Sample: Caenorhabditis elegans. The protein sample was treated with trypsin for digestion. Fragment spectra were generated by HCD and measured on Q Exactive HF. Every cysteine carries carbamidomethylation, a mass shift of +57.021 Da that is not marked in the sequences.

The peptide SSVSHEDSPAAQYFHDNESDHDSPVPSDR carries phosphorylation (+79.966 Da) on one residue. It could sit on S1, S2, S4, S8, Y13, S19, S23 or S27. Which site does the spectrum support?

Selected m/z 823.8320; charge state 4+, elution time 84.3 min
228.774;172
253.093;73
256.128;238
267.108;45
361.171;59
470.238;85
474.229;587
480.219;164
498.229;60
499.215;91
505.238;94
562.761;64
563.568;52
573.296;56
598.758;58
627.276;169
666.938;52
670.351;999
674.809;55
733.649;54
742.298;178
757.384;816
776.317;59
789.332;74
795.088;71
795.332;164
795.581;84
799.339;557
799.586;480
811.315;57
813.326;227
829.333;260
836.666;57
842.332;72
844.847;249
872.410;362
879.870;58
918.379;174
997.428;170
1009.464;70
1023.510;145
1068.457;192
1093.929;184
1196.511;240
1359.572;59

y9 2+ at 505.238, y7 at 757.384 and y8 at 872.410 will fit S19 but will not fit S23. Looking at b16 2+ at 879.870 and b13 at 1359.572, the match is with S19, not with Y13. S19 accounts for y4 at 474.229, y6 at 670.351 and y7 at 757.384, which S27 cannot do. The modification is located at S19, i.e. SSVSHEDSPAAQYFHDNES[Phospho]DHDSPVPSDR.

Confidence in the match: 99%
Interpreted peaks:
670.351: y6
757.384: y7
474.229: y4
799.339: prec-H3PO4 4+
799.586: prec-H3PO4 4+ isotope
872.410: y8
829.333: b8
844.847: y15-H3PO4 2+
1196.511: b12
256.128: b3-H2O
1068.457: b11
742.298: b7
918.379: y16-H3PO4 2+
997.428: b10
627.276: b6
480.219: b5-H2O
505.238: y9 2+
499.215: b10 2+
470.238: a5
253.093: HD internal
1009.464: y9
498.229: b5
776.317: y14-H3PO4 2+
361.171: b4
1359.572: b13
879.870: b16 2+
598.758: b12 2+
811.315: b8-H2O
573.296: y5
267.108: HE internal